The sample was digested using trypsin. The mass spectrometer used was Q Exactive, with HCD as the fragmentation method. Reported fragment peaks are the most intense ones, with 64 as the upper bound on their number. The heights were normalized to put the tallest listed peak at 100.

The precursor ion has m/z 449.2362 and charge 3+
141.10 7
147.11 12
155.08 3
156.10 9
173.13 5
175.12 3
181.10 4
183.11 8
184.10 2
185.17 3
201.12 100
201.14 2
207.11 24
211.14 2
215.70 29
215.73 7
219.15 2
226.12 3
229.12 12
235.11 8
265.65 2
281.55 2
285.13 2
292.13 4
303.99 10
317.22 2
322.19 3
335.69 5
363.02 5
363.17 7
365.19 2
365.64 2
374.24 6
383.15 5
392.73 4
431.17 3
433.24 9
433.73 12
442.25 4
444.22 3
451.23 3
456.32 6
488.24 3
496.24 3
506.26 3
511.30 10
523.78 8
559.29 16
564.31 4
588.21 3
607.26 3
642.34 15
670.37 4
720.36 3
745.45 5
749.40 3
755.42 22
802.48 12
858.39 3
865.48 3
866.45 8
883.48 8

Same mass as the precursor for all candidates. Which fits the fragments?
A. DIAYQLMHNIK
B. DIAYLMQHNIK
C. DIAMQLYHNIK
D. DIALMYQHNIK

Answer: A
Looking at matched b and y ions, we get 10 for A, 8 for B, 6 for C and 6 for D.

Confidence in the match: firm, 99%
Peak identities: {"147.11": "y1", "374.24": "y3", "511.30": "y4", "642.34": "y5", "755.42": "y6", "883.48": "y7", "442.25": "y7^2", "523.78": "y8^2", "559.29": "y9^2", "229.12": "b2", "866.45": "y7-17", "433.73": "y7-17^2", "201.12": "a2", "207.11": "internal-AY-28", "235.11": "internal-AY", "292.13": "internal-YQ", "363.17": "internal-AYQ", "365.19": "internal-HNI", "383.15": "internal-MHN", "496.24": "internal-LMHN"}